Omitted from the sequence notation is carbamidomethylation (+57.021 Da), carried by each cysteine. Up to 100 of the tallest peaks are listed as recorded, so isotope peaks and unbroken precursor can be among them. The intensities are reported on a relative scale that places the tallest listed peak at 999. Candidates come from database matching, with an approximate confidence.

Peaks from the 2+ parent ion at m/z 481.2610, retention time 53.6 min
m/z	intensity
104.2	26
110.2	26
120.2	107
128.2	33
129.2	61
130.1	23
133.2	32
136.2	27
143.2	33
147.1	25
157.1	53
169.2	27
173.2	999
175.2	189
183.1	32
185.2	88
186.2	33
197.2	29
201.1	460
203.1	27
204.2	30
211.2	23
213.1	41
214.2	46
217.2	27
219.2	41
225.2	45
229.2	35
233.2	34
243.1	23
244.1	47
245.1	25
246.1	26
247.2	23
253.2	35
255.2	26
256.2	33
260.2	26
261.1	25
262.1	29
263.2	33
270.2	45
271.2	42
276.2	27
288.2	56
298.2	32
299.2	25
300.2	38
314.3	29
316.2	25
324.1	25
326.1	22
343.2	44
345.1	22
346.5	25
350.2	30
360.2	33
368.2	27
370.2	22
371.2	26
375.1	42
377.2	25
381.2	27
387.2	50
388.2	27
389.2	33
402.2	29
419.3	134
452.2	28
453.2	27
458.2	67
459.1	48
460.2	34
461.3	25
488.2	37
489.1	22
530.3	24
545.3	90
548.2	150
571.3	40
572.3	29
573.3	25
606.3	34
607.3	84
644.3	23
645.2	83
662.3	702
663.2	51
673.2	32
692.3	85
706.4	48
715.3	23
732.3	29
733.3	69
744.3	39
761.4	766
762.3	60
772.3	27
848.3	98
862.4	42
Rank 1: SLVNEMLR
Estimated confidence: 99%
Molecular formula: C40H72N12O13S
Monoisotopic mass: 960.5063 Da
Intensity explained: 56%
Bond coverage: 6 of 7
Order taken from the database: S1-L2
Matched peaks: 157.1 [y1-H2O], 173.2 [a2], 175.2 [y1], 183.1 [b2-H2O], 201.1 [b2], 270.2 [y2-H2O], 288.2 [y2], 300.2 [b3], 402.2 [y3-NH3], 419.3 [y3], 530.3 [y4-H2O], 548.2 [y4], 644.3 [y5-H2O], 645.2 [y5-NH3], 662.3 [y5], 663.2 [y5 13C], 761.4 [y6], 762.3 [y6 13C]

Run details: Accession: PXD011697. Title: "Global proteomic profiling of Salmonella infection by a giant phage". The sample was prepared from Salmonella phage SPN3US. The sample: material: cells; medium: M9CA medium with glucose. The proteins underwent trypsin digestion. Data acquired on Orbitrap Fusion Lumos. Fragments were measured at unit resolution, so match them within 0.5 m/z.